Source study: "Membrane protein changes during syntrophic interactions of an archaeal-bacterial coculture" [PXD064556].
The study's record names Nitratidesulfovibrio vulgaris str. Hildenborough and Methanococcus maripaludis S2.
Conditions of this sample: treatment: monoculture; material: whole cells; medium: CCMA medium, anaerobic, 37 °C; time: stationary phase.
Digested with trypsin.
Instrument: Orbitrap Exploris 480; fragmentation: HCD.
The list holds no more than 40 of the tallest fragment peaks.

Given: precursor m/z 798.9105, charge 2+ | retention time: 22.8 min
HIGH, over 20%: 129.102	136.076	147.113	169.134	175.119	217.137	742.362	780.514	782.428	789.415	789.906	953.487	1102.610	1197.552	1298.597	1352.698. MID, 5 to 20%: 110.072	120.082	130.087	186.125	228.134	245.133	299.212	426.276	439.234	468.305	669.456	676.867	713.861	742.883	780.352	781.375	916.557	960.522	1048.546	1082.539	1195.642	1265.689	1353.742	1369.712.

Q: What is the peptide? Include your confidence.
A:
- LGKTDEGNPFVTYR	0.99

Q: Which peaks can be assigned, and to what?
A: p-H2O 2+ at 789.906, y6 at 782.428, y11 at 1298.597, y8 at 953.487, Imm-Y at 136.076, y1 at 175.119, y10 at 1197.552, y13 2+ at 742.362, y9 at 1082.539, y12 2+ at 713.861, Imm-F at 120.082, y3 at 439.234, b3 at 299.212

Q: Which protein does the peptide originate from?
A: IMP cyclohydrolase (purO, Q6LXN9, Methanococcus maripaludis), residues 9 to 22.

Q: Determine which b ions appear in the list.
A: b3.

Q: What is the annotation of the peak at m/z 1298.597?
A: m/z 1298.597 is assigned as y11, that is, the last 11 residues (TDEGNPFVTYR), charge 1+.